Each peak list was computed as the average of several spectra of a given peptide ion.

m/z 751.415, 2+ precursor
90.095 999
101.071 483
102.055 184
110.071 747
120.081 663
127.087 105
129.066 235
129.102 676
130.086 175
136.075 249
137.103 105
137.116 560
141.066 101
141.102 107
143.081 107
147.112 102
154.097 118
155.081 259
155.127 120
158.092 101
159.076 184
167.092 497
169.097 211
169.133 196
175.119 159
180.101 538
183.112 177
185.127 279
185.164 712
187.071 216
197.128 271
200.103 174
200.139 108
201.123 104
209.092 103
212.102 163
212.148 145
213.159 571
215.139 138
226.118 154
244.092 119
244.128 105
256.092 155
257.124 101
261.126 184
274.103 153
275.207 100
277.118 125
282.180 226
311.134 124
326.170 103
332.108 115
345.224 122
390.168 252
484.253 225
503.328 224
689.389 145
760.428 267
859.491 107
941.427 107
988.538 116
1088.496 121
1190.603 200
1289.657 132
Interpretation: IVVSDEVAADTVRK
Confidence: 99%
Alternatives: none close
Calculated mass: 1500.8148 Da | Protein: PTS system mannose-specific EIIAB component (manX, P69797) | Location: 192-205 | Organism: Escherichia coli | Residues whose order the peaks leave open: I1-V2, S4-D5, A9-D10, T11-R13
Peaks accounted for: 102.055 [imm(E)]; 129.102 [y1-H2O]; 130.086 [y1-NH3]; 147.112 [y1]; 185.164 [a2]; 213.159 [b2]; 503.328 [y4]; 689.389 [y6]; 760.428 [y7]; 859.491 [y8]; 988.538 [y9]; 1190.603 [y11]; 1289.657 [y12]

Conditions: Taxon: Escherichia coli. Fragmentation mode: HCD.